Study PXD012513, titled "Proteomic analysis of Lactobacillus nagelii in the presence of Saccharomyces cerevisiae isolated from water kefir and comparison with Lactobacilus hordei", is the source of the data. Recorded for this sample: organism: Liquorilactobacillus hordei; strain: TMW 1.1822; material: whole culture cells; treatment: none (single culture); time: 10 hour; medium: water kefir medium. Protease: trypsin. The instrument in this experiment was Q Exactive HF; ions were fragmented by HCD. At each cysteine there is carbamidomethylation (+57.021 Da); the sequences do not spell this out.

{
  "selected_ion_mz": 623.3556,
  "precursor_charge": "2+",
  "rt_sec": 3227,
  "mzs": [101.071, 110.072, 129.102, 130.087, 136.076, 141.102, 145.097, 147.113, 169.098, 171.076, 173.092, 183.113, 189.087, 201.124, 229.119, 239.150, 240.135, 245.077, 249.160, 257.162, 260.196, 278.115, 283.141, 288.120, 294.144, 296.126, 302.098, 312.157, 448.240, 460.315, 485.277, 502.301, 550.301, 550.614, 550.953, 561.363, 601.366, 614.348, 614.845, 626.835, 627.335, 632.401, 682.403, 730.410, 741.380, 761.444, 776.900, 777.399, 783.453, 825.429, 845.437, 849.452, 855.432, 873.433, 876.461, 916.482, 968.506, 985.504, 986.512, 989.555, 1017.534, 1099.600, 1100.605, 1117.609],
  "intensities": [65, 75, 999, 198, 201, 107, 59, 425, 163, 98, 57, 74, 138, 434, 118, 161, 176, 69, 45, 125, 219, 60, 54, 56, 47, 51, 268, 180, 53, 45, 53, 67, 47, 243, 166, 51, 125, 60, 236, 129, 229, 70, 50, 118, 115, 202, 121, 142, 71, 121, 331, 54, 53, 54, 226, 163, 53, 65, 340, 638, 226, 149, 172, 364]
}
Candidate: KQLDEATSLIK
Estimated confidence: high
Mods: none | Elemental formula: C54H96N14O19 | Monoisotopic mass: 1244.6976 Da | Intensity explained: 60% | Backbone bonds with an ion: 10 of 10 | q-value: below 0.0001 | Source protein: Pyruvate oxidase (BSQ49_00895, A0A3Q8CAW1) | Residues: 191-201 | Organism: Liquorilactobacillus hordei | Precursor neutral mass: 1244.697 Da
Peak labels:
ion	m/z
y1-H2O	129.102
y9	989.555
internal SL	201.124
y1	147.113
y10	1117.609
b9	986.512
precursor-NH3²⁺	614.845
y8	876.461
y2	260.196
y7	761.444
y1-NH3	130.087
b2-NH3	240.135
y10-NH3	1100.605
b2-H2O	239.150
b10	1099.600
internal TS	189.087
b2	257.162
internal TS-H2O	171.076
internal SL-H2O	183.113
y6	632.401
internal DE	245.077
Q immonium	101.071
precursor-H2O²⁺	614.348
internal AT-CO	145.097
internal AT	173.092
b8	873.433
b9-H2O	968.506
b4	485.277
b8-H2O	855.432
y5	561.363
b10²⁺	550.301
y4	460.315
Probably co-isolated: EVTADEVNAAVK (2+, m/z 623.32): b2 229.119, y5 502.301, y6 601.366, y7 730.410, y8 845.437